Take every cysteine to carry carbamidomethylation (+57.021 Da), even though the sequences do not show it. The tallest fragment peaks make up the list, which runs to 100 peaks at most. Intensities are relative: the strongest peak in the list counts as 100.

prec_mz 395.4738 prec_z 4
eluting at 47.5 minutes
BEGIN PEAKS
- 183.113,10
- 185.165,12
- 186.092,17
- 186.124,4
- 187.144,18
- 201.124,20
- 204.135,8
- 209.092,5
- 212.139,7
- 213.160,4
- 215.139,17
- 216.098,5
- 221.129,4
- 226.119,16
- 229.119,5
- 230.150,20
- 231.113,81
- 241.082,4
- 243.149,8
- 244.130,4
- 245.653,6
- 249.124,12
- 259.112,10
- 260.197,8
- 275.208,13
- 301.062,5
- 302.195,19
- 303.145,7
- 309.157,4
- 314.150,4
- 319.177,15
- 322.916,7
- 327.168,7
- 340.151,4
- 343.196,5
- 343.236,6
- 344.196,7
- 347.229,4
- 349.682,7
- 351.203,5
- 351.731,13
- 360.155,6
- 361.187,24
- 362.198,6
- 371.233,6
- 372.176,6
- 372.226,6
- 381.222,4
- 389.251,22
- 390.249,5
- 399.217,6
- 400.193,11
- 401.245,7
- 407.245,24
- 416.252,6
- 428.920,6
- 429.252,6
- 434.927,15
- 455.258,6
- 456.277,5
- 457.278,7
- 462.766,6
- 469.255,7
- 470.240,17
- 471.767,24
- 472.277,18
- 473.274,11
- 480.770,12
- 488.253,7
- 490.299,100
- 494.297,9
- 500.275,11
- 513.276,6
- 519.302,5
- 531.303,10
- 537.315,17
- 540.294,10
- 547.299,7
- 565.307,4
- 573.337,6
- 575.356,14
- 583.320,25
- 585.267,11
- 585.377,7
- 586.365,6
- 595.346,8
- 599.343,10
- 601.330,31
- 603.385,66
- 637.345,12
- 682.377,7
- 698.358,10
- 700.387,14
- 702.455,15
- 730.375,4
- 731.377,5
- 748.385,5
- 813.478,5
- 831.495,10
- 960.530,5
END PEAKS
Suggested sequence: EFTKLEEVLTNKK
Confidence: confident, 99%
Chemical formula: C71H119N17O23 | Calculated monoisotopic mass: 1577.8665 Da | Backbone bonds with an ion: 10 of 12 | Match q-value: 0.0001 | Neutral mass: 1577.866 Da
Peak annotations: int VL-CO = 185.165; int LT-CO = 187.144; int EV-CO = 201.124; int TK-H2O = 212.139; int VL = 213.160; int LT = 215.139; int TN = 216.098; int EV = 229.119; int TK = 230.150; y4++ = 245.653; a2 = 249.124; b2-H2O = 259.112; y2 = 275.208; y5++ = 302.195; int TKL = 343.236; int TNK = 344.196; y6++ = 351.731; b3-H2O = 360.155; int LEE = 372.176; y3-NH3 = 372.226; y3 = 389.251; y10+++ = 401.245; y7-H2O++ = 407.245; y7++ = 416.252; y11+++ = 434.927; int LTNK = 457.278; y8-H2O++ = 471.767; int TKLE = 472.277; y4-NH3 = 473.274; y8++ = 480.770; b4-H2O = 488.253; y4 = 490.299; int KLEE = 500.275; y9++ = 537.315; y5-H2O = 585.377; y5-NH3 = 586.365; b5-H2O = 601.330; y5 = 603.385; y6 = 702.455; b6-H2O = 730.375; b6 = 748.385; y7-H2O = 813.478; y7 = 831.495; y8 = 960.530
Likely co-fragmented peptide: KDVLETFTVK, charge 3, m/z 393.89; its peaks: b2 = 244.130; b3 = 343.196; y3 = 347.229; y4 = 494.297; y5 = 595.346

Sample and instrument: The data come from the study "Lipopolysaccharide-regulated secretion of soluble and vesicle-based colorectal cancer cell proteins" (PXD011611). Species of origin: Homo sapiens. Six colorectal cancer cell lines were exposed to lipopolysaccharide or left untreated to mimic perioperative bacterial product exposure. Their secretomes were split into soluble and extracellular vesicle fractions and profiled by label-free proteomics. Sample conditions: health: colorectal cancer. Enzymatic digestion was performed using trypsin. How were the spectra acquired? On Q Exactive, using HCD.